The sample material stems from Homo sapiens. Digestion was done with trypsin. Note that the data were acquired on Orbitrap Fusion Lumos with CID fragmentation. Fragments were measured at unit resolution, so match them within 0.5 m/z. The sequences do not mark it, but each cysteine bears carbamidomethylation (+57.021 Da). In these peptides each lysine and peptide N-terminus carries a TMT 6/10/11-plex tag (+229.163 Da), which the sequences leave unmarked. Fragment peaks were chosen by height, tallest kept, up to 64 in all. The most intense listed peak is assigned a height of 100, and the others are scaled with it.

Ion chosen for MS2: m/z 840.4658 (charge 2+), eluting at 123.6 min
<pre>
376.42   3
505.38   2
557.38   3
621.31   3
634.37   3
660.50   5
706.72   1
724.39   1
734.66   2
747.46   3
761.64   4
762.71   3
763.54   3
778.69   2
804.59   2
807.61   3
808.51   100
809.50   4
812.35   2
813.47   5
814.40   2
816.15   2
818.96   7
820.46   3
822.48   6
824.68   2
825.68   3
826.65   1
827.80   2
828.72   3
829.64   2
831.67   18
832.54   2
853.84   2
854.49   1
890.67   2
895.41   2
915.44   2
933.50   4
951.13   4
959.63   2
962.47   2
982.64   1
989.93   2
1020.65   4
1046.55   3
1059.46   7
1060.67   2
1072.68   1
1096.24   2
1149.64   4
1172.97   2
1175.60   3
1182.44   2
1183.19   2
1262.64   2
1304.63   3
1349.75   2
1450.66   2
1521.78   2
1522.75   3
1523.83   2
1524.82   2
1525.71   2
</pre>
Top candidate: TSIESWIEEK (almost certain, 99%)
PTMs: only the fixed ones
Molecular formula: C70[13C]8H124N14[15N]2O24
Monoisotopic mass: 1678.9183 Da
Precursor mass error: -0.8 ppm
Intensity explained: 17%
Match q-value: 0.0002
Protein: Palmitoyltransferase ZDHHC6 (ZDHHC6, Q9H6R6)
Protein's organism: Homo sapiens
Neutral mass: 1678.917 Da
Residues the ladder does not order: T1-I3, S5-I7
Annotation: 376.42 [y1] | 505.38 [y2] | 634.37 [y3] | 660.50 [b4] | 831.67 [parent-H2O++] | 1020.65 [y6] | 1046.55 [b7] | 1149.64 [y7] | 1175.60 [b8] | 1304.63 [b9]